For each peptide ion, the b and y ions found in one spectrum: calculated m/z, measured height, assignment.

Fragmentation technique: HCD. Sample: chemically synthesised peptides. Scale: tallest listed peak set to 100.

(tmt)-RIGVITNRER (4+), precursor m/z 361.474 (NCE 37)
* (788.437, 7) "y6"
* (675.353, 8) "y5"
* (655.445, 16) "b4"
* (556.377, 8) "b3"
* (529.309, 19) "y9++"
* (492.314, 10) "b7++"
* (472.767, 36) "y8++"
* (444.257, 13) "y7++"
* (435.292, 7) "b6++"
* (394.722, 39) "y6++"
* (386.271, 6) "b1"
* (384.768, 12) "b5++"
* (380.579, 5) "b8+++"
* (338.180, 20) "y5++"
* (328.226, 32) "b4++"
* (304.162, 23) "y2"
* (287.656, 4) "y4++"
* (278.692, 28) "b3++"
* (230.635, 5) "y3++"
* (193.639, 22) "b1++"
* (175.119, 100) "y1"

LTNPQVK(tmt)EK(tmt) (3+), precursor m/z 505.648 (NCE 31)
* (701.427, 10) "y8++"
* (650.903, 34) "y7++"
* (593.882, 100) "y6++"
* (545.355, 12) "y5++"
* (505.318, 21) "y2"
* (481.326, 20) "y4++"
* (431.792, 19) "y3++"
* (376.276, 9) "y1"
* (329.182, 2) "b3"
* (215.139, 7) "b2"

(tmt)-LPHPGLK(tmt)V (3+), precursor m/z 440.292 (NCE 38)
* (742.502, 15) "y5"
* (645.450, 42) "y4"
* (588.428, 14) "y3"
* (577.366, 34) "b3"
* (475.344, 30) "y2"
* (440.307, 27) "b2"
* (371.755, 17) "y5++"
* (366.224, 8) "b5++"
* (343.254, 100) "b1"
* (337.713, 1) "b4++"
* (289.187, 10) "b3++"

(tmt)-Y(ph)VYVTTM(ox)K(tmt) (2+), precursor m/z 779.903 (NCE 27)
* (1086.607, 15) "y7"
* (987.538, 29) "y6"
* (935.448, 15) "b5"
* (834.400, 97) "b4"
* (824.475, 21) "y5"
* (735.332, 56) "b3"
* (725.406, 100) "y4"
* (624.359, 27) "y3"
* (572.268, 68) "b2"
* (473.200, 84) "b1"
* (376.276, 70) "y1"

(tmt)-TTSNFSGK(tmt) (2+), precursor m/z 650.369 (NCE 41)
* (969.520, 71) "y7"
* (924.462, 16) "b7"
* (868.473, 49) "y6"
* (867.441, 31) "b6"
* (781.441, 37) "y5"
* (780.409, 65) "b5"
* (667.398, 51) "y4"
* (633.341, 88) "b4"
* (520.329, 100) "y3"
* (519.298, 30) "b3"
* (433.297, 78) "y2"
* (432.266, 38) "b2"
* (376.276, 53) "y1"
* (331.218, 77) "b1"

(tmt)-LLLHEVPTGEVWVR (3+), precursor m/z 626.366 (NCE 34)
* (1171.611, 2) "y10"
* (1042.568, 4) "y9"
* (943.500, 37) "y8"
* (934.592, 3) "b6"
* (846.447, 6) "y7"
* (835.524, 6) "b5"
* (745.399, 5) "y6"
* (706.481, 4) "b4"
* (569.422, 29) "b3"
* (559.335, 4) "y4"
* (472.253, 13) "y8++"
* (467.800, 17) "b6++"
* (460.267, 2) "y3"
* (456.338, 7) "b2"
* (418.266, 100) "b5++"
* (353.744, 59) "b4++"
* (343.254, 2) "b1"
* (175.119, 3) "y1"

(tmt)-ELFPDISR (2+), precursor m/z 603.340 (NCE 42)
* (944.529, 2) "b6"
* (847.467, 15) "y7"
* (831.445, 54) "b5"
* (734.383, 9) "y6"
* (619.365, 57) "b3"
* (587.315, 17) "y5"
* (490.262, 4) "y4"
* (472.297, 58) "b2"
* (375.235, 100) "y3"
* (359.213, 63) "b1"
* (262.151, 11) "y2"
* (175.119, 59) "y1"